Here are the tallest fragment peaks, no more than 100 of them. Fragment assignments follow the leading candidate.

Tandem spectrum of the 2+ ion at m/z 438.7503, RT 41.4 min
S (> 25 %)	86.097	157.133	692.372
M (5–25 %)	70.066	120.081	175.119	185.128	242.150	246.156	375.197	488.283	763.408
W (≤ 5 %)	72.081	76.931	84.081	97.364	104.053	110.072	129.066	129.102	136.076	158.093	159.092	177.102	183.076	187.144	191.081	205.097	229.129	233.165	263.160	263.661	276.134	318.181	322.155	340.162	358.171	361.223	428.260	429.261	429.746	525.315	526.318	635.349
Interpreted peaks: y1 at 175.12, y2 at 246.16, y3 at 375.20, y4 at 488.28, y5 at 635.35, y5^2+ at 318.18, y6 at 692.37, y7 at 763.41, b2 at 185.13, b3 at 242.15, y1-NH3 at 158.09, y2-NH3 at 229.13, y3-NH3 at 358.17, a2 at 157.13, prec-H2O^2+ at 429.75, int(AG) at 129.07, int(GF-CO) at 177.10, int(GF) at 205.10, int(AGF) at 276.13, immonium L/I at 86.10, immonium F at 120.08
Candidate peptides:
1. LAGFIEAR, 99%
Calculated monoisotopic mass: 875.4865 Da | Precursor mass error: -0.5 ppm | Share of listed intensity explained: 86% | Bond coverage: 7 of 7 | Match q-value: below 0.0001 | From protein: DegT/DnrJ/EryC1/StrS aminotransferase (Pden_3557, A1B7Y3) | Position in protein: 260-267 | Species: Paracoccus denitrificans

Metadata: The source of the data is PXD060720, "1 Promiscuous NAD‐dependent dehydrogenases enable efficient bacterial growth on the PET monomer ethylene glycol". Derived from Paracoccus denitrificans SD1. The sample: material: cells. Cleavage enzyme: trypsin. Spectra from Orbitrap Exploris 480, fragmentation method HCD.